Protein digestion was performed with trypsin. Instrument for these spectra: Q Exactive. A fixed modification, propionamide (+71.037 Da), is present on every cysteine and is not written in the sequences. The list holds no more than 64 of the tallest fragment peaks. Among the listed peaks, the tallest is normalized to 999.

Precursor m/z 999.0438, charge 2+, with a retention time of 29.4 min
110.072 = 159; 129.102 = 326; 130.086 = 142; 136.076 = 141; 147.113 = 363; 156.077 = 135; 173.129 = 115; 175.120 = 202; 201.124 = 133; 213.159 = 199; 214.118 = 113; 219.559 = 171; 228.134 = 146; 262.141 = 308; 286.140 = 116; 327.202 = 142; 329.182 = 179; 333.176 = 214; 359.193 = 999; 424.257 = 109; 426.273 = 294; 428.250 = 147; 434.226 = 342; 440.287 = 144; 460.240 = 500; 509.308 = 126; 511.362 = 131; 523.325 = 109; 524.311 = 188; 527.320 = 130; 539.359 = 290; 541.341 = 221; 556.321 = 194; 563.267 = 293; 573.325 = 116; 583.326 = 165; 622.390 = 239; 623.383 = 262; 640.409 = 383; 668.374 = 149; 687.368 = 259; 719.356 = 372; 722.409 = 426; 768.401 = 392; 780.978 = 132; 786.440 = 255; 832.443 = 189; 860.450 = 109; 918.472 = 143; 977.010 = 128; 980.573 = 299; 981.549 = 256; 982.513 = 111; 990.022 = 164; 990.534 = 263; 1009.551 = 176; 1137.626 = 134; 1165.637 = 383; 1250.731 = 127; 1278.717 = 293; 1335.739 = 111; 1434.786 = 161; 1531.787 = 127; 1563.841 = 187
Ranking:
  TVAQRPDQIGVIGVETADK, confident, 99%
Mods: none
Elemental formula: C85H145N25O30
Calculated mass: 1996.0589 Da
Precursor error: +7.1 ppm
Cleavages seen: 12 of 18
Observed mass: 1996.073 Da
Cleavage: one end was not made by the enzyme
Stretches of unproven order: T1-V2, A3-R5, P6-D7, Q8-I9, G10-V11
Ion assignments:
m/z 129.102: y_1-18
m/z 130.086: y_1-17
m/z 147.113: y_1
m/z 173.129: a_2
m/z 201.124: b_2
m/z 262.141: y_2
m/z 286.140: int. GVE
m/z 327.202: int. GVIG
m/z 333.176: y_3
m/z 434.226: y_4
m/z 556.321: b_5
m/z 563.267: y_5
m/z 583.326: b_11^2+
m/z 668.374: b_13^2+
m/z 719.356: y_7
m/z 768.401: b_7
m/z 832.443: y_8
m/z 981.549: a_9
m/z 990.534: p-17^2+
m/z 1009.551: b_9
m/z 1165.637: b_11
m/z 1250.731: a_12
m/z 1278.717: b_12
m/z 1335.739: b_13
m/z 1563.841: b_15